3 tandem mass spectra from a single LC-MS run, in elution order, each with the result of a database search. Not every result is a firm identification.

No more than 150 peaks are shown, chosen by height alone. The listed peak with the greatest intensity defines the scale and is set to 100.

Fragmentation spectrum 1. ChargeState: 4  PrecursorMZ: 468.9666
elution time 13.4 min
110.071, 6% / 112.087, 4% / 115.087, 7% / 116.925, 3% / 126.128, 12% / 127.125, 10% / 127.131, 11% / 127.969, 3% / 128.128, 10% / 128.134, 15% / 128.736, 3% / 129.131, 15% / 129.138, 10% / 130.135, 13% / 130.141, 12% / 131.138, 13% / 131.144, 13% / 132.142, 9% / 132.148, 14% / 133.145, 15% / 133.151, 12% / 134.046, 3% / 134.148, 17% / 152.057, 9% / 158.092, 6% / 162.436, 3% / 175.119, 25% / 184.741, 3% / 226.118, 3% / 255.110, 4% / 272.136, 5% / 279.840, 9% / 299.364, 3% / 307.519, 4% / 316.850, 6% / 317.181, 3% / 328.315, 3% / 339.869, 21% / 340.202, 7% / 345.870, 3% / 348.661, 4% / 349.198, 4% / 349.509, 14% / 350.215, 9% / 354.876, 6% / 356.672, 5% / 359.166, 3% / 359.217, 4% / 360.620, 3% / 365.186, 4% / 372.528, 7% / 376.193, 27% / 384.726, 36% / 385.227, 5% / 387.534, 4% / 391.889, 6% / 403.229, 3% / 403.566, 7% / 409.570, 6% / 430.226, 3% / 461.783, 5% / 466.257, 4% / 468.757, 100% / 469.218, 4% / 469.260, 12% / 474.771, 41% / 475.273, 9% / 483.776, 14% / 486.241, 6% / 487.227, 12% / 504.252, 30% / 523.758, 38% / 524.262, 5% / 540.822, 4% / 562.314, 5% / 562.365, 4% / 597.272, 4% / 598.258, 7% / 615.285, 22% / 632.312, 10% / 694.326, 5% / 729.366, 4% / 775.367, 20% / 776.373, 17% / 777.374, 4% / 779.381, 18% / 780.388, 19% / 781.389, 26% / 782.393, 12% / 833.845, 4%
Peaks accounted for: y1 +R = 175.119, y3 +SN = 376.193, y4 +Q = 504.252, y5 +Q = 632.312, y6 +P = 729.366, y6^2 = 365.186, b2 +[TMTpro]-TR = 562.365, b3^2 +H = 350.215, y1-NH3 = 158.092, y2-NH3 = 272.136, y3-NH3 = 359.166, y4-H2O = 486.241, y4-NH3 = 487.227, y5-NH3 = 615.285, y6-NH3^2 = 356.672, b4-H3PO4^2 = 384.726, b6-H3PO4^2 = 523.758, int(PQ) = 226.118, imm. H = 110.071, imm. R-NH3 = 112.087, reporter ion = 126.128, reporter ion = 127.125, reporter ion = 127.131, reporter ion = 128.128, reporter ion = 128.134, reporter ion = 129.131, reporter ion = 129.138, reporter ion = 130.135, reporter ion = 130.141, reporter ion = 131.138, reporter ion = 131.144, reporter ion = 132.142, reporter ion = 132.148, reporter ion = 133.145, reporter ion = 133.151, reporter ion = 134.148, b4-H3PO4^2+i = 385.227, b6-H3PO4^2+i = 524.262
Suggested sequence: [TMTpro]-TRHS[Phospho]PT[Phospho]PQQSNR
ID confidence: 0.99
Runners-up: nothing close
Molecular formula: C64[13C]7H120N24[15N]2O29P2
Share of listed intensity explained: 49%

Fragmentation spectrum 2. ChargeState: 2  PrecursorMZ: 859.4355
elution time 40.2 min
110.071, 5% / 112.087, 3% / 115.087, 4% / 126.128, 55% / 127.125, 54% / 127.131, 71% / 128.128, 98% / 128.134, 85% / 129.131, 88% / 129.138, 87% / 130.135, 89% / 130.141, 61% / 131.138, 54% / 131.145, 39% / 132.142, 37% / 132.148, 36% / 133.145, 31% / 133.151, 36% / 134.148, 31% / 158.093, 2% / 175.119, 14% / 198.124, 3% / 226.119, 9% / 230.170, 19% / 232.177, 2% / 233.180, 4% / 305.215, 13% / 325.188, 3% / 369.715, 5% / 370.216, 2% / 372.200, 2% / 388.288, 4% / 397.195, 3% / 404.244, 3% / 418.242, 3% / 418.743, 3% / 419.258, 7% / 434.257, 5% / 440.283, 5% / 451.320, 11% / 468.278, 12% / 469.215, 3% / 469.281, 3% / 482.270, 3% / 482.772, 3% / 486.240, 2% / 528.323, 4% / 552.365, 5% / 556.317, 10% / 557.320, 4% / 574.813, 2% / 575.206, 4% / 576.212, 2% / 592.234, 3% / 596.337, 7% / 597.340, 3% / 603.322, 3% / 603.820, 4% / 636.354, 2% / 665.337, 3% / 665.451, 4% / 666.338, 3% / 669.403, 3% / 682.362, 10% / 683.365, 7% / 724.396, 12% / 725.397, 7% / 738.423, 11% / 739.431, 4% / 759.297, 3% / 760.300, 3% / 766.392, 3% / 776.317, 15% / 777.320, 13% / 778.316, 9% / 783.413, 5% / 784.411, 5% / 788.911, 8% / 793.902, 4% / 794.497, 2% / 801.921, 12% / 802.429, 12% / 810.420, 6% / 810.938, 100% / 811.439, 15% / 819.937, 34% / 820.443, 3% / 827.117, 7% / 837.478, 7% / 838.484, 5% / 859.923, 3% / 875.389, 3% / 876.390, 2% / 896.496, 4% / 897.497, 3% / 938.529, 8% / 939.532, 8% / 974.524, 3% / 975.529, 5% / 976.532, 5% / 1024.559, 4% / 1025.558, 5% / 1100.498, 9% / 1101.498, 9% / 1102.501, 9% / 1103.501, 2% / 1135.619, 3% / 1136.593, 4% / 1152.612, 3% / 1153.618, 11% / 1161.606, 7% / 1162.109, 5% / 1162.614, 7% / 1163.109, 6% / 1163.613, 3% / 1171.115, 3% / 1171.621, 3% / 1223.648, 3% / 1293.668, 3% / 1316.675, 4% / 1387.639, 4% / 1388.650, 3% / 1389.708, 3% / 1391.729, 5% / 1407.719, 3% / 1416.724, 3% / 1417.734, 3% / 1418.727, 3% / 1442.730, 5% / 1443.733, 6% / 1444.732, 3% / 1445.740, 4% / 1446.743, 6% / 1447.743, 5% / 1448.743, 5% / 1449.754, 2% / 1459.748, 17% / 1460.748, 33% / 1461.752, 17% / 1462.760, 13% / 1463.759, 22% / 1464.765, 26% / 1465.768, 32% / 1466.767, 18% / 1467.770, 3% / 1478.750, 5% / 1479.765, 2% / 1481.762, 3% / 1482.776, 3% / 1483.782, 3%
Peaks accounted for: y1 +R = 175.119, b1 +[TMTpro]-Y = 468.278, b2 +Q = 596.337, b3 +Q = 724.396, b4 +I = 837.478, b5 +T = 938.529, y1-NH3 = 158.093, y3-H3PO4 = 372.200, y4-H3PO4 = 486.240, y6-H3PO4 = 682.362, y7-H3PO4 = 783.413, y8-H3PO4 = 896.496, y9-H3PO4 = 1024.559, y10-H3PO4 = 1152.612, a1 = 440.283, imm. R-NH3 = 112.087, tag ion = 305.215, reporter ion = 126.128, reporter ion = 127.125, reporter ion = 127.131, reporter ion = 128.128, reporter ion = 128.134, reporter ion = 129.131, reporter ion = 129.138, reporter ion = 130.135, reporter ion = 130.141, reporter ion = 131.138, reporter ion = 131.145, reporter ion = 132.142, reporter ion = 132.148, reporter ion = 133.145, reporter ion = 133.151, reporter ion = 134.148, b1+i = 469.281, b2+i = 597.340, y6-H3PO4+i = 683.365, b3+i = 725.397, y7-H3PO4+i = 784.411, b4+i = 838.484, y8-H3PO4+i = 897.497, b5+i = 939.532, y9-H3PO4+i = 1025.558
Suggested sequence: [TMTpro]-YQQITPVNQS[Phospho]R
ID confidence: 0.90
Runners-up: nothing close
Molecular formula: C65[13C]7H118N19[15N]2O25P
Share of listed intensity explained: 58%

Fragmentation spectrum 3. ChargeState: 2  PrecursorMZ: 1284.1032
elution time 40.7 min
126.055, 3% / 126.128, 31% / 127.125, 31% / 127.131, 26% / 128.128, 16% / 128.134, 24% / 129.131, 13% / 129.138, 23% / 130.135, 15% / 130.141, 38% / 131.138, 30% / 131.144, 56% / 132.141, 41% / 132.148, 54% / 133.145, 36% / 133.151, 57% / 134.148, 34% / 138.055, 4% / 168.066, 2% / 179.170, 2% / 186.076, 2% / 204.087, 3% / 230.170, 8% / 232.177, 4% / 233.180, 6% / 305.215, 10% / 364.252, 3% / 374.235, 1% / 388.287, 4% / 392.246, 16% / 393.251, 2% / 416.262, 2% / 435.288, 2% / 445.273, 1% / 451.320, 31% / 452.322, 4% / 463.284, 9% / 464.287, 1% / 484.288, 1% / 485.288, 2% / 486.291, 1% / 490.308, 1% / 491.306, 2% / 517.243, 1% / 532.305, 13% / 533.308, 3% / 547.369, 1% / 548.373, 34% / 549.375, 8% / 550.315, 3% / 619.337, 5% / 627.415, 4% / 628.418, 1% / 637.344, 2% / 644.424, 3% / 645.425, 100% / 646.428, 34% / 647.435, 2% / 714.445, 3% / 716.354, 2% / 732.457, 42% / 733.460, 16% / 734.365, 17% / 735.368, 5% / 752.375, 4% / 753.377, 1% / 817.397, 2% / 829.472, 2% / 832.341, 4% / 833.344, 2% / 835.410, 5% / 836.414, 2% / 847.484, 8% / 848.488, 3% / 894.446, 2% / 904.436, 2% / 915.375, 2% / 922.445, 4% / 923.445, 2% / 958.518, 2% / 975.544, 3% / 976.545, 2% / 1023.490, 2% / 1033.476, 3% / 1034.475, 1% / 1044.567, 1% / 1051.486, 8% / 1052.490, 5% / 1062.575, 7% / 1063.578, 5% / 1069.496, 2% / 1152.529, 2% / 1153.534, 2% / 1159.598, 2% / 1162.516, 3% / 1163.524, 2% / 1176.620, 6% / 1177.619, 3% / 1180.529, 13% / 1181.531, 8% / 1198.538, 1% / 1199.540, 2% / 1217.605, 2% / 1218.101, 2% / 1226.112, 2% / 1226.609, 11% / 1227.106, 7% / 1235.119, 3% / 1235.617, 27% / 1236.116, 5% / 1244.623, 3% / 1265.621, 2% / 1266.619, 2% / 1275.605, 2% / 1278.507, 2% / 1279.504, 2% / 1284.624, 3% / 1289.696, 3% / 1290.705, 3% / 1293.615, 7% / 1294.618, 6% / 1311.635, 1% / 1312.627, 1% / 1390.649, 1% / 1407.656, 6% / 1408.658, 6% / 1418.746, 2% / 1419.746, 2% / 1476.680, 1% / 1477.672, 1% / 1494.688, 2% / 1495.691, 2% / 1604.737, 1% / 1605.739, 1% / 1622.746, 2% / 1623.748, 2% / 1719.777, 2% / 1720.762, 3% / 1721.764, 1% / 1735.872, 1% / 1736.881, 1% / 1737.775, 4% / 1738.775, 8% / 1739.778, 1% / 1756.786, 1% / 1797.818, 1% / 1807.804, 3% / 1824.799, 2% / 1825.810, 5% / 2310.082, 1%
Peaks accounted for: y1 +K[TMTpro] = 451.320, y2 +P = 548.373, y3 +P = 645.425, y4 +S = 732.457, y5 +D = 847.484, y6 +Q = 975.544, y7 +S = 1062.575, y8 +N = 1176.620, y9 +L = 1289.696, y10 +E = 1418.746, y13 +TSE = 1735.872, b1 +[TMTpro]-S = 392.246, b2 +A = 463.284, b3 +S = 550.315, b5 +S[Phospho]D = 832.341, b9 = 1278.507, y3-H2O = 627.415, y4-H2O = 714.445, y5-H2O = 829.472, y6-NH3 = 958.518, y7-H2O = 1044.567, y8-NH3 = 1159.598, b2-H2O = 445.273, b3-H2O = 532.305, b4-H3PO4 = 619.337, b5-H3PO4 = 734.365, b6-H3PO4 = 835.410, b6-H2O = 915.375, b7-H3PO4 = 922.445, b8-H3PO4 = 1051.486, b9-H3PO4 = 1180.529, b10-H3PO4 = 1293.615, b11-H3PO4 = 1407.656, b12-H3PO4 = 1494.688, b13-H3PO4 = 1622.746, b14-H3PO4 = 1737.775, b15-H3PO4 = 1824.799, a1 = 364.252, a2 = 435.288, precursor-H3PO4^2 = 1235.119, tag ion = 305.215, reporter ion = 126.128, reporter ion = 127.125, reporter ion = 127.131, reporter ion = 128.128, reporter ion = 128.134, reporter ion = 129.131, reporter ion = 129.138, reporter ion = 130.135, reporter ion = 130.141, reporter ion = 131.138, reporter ion = 131.144, reporter ion = 132.141, reporter ion = 132.148, reporter ion = 133.145, reporter ion = 133.151, reporter ion = 134.148, b1+i = 393.251, y1+i = 452.322, b2+i = 464.287, b3-H2O+i = 533.308, y2+i = 549.375, y3-H2O+i = 628.418, y3+i = 646.428, y3+2i = 647.435, y4+i = 733.460, b5-H3PO4+i = 735.368, b5+i = 833.344, b6-H3PO4+i = 836.414, y5+i = 848.488, b7-H3PO4+i = 923.445, y6+i = 976.545, b8-H3PO4+i = 1052.490, y7+i = 1063.578, y8+i = 1177.619, b9-H3PO4+i = 1181.531, b9+i = 1279.504, y9+i = 1290.705, b10-H3PO4+i = 1294.618, b11-H3PO4+i = 1408.658, y10+i = 1419.746, b12-H3PO4+i = 1495.691, b13-H3PO4+i = 1623.748, y13+i = 1736.881, b14-H3PO4+i = 1738.775, b14-H3PO4+2i = 1739.778
Suggested sequence: [TMTpro]-SASS[Phospho]DTSEELNSQDSPPK[TMTpro]
ID confidence: 0.45
Runners-up: [TMTpro]-SASSDTS[Phospho]EELNSQDSPPK[TMTpro] (confidence 0.35); [TMTpro]-SAS[Phospho]SDTSEELNSQDSPPK[TMTpro] (confidence 0.10); [TMTpro]-SASSDT[Phospho]SEELNSQDSPPK[TMTpro] (confidence 0.05)

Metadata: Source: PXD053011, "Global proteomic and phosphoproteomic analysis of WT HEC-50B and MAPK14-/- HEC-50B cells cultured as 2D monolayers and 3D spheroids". Sample species: Homo sapiens. Experimental condition: strain: HEC-50B; material: cells; time: 12 days culture; extract: phosphopeptides (Fe-NTA enrichment); mixed conditions: wild type and MAPK14 knockout, 2D monolayer and 3D spheroid; fraction: 4. Proteolysis: trypsin. Spectra from Orbitrap Exploris 480, fragmentation method HCD.